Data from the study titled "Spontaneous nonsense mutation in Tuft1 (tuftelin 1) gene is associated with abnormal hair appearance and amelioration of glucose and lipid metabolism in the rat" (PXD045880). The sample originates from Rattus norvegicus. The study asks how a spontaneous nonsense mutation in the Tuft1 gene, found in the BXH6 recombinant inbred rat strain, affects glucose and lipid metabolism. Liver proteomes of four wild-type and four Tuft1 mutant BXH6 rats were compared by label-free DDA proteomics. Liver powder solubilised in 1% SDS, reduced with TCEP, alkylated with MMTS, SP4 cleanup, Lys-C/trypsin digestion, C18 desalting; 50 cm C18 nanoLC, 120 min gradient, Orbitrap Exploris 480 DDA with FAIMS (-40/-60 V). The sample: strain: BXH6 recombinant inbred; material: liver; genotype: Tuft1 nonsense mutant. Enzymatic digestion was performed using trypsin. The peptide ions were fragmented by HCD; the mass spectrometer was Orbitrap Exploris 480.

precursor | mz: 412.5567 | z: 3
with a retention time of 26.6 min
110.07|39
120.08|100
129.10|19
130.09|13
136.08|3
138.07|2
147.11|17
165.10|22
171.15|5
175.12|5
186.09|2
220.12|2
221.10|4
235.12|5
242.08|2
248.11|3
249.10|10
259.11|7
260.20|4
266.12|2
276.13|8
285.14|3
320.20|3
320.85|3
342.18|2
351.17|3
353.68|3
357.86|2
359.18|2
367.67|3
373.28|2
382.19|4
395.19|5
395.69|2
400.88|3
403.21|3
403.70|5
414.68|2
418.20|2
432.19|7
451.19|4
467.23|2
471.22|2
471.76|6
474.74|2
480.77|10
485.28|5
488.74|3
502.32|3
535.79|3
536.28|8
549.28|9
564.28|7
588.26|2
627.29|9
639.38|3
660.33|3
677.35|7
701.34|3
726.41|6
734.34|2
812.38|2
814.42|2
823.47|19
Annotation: 147.11 = y1 | 260.20 = y2 | 373.28 = y3 | 502.32 = y4 | 639.38 = y5 | 320.20 = y5 2+ | 726.41 = y6 | 823.47 = y7 | 480.77 = y8 2+ | 320.85 = y8 3+ | 276.13 = b2 | 734.34 = b6 | 367.67 = b6 2+ | 432.19 = b7 2+ | 488.74 = b8 2+ | 129.10 = y1-H2O | 130.09 = y1-NH3 | 471.76 = y8-H2O 2+ | 535.79 = y9-H2O 2+ | 536.28 = y9-NH3 2+ | 259.11 = b2-NH3 | 395.19 = b3-H2O | 235.12 = internal HP | 266.12 = internal QH | 451.19 = internal PSHE | 467.23 = internal SHEL | 564.28 = internal PSHEL | 110.07 = immonium H | 120.08 = immonium F
Top hit: FQHPSHELLK (99%)
Molecular formula: C57H86N16O15; Calculated monoisotopic mass: 1234.6459 Da; Precursor mass error: +2.0 ppm; Explained intensity: 69%; Order not fixed by the main ion series: F1-Q2